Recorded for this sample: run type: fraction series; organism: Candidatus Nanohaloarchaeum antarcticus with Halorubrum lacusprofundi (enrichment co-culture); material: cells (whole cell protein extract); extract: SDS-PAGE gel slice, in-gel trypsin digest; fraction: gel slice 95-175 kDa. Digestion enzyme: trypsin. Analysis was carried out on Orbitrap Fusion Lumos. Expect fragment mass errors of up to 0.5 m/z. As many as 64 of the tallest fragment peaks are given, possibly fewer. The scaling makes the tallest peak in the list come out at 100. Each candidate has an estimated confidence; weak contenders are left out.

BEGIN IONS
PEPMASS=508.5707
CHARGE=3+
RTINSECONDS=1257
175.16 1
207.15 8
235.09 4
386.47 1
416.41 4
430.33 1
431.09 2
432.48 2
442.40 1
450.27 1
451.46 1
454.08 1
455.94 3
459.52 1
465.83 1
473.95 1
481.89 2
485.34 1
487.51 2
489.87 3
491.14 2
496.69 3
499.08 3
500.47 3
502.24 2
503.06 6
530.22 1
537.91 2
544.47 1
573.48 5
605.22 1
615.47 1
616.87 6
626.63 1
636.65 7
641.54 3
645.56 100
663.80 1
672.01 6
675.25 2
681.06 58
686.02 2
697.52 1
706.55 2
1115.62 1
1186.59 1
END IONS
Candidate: YAGSAQDRFHSER
Confidence in the match: very strong, 99%
Mods: none
Molecular formula: C64H94N22O22
Mass error: -0.7 ppm
Bond coverage: 6 of 12
Precursor neutral mass: 1522.690 Da
Stretches of unproven order: Q6-F9, H10-R13
Explained peaks: 537.91: y8++; 573.48: y9++; 616.87: y10++; 645.56: y11++; 681.06: y12++; 235.09: b2+; 499.08: b9++; 672.01: y12-H2O++; 489.87: b9-H2O++; 207.15: a2+